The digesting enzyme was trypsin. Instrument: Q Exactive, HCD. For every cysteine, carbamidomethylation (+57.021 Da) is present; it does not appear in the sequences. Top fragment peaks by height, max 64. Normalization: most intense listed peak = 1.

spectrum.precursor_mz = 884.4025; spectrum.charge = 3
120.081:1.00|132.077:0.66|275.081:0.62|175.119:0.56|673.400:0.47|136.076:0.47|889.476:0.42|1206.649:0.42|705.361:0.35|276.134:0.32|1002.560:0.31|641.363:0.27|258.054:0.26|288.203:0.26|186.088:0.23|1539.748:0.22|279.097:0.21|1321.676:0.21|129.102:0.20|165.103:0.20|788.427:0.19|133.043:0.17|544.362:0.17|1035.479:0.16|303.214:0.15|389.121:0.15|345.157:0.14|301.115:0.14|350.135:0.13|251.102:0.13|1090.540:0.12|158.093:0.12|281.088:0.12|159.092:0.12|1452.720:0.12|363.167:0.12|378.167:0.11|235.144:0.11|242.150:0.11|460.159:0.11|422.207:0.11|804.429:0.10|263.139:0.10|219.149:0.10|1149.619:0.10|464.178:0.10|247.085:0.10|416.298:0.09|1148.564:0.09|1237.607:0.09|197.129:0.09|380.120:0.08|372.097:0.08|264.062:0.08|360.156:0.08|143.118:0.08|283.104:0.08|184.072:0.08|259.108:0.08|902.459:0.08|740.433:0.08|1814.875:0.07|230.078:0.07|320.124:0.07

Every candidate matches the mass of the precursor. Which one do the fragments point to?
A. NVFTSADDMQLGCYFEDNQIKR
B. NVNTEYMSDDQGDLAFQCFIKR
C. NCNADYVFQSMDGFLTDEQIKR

C - NCNADYVFQSMDGFLTDEQIKR.

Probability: 99%
Fragment assignments: 175.119 y1 +R, 303.214 y2 +K, 416.298 y3 +I, 544.362 y4 +Q, 673.400 y5 +E, 788.427 y6 +D, 889.476 y7 +T, 1002.560 y8 +L, 1149.619 y9 +F, 1206.649 y10 +G, 1321.676 y11 +D, 1452.720 y12 +M, 1539.748 y13 +S, 1814.875 y15 +FQ, 275.081 b2 +NC, 389.121 b3 +N, 460.159 b4 +A, 158.093 y1-17, 258.054 b2-17, 372.097 b3-17, 247.085 a2, 186.088 internal NA, 235.144 internal YV-28, 242.150 internal QI, 251.102 internal DY-28, 263.139 internal YV, 276.134 internal FQ, 279.097 internal DY, 301.115 internal NAD, 320.124 internal DGF, 345.157 internal FQS-18, 350.135 internal ADY, 363.167 internal FQS, 378.167 internal DYV, 464.178 internal NADY, 120.081 F immonium, 133.043 C(cam) immonium, 136.076 Y immonium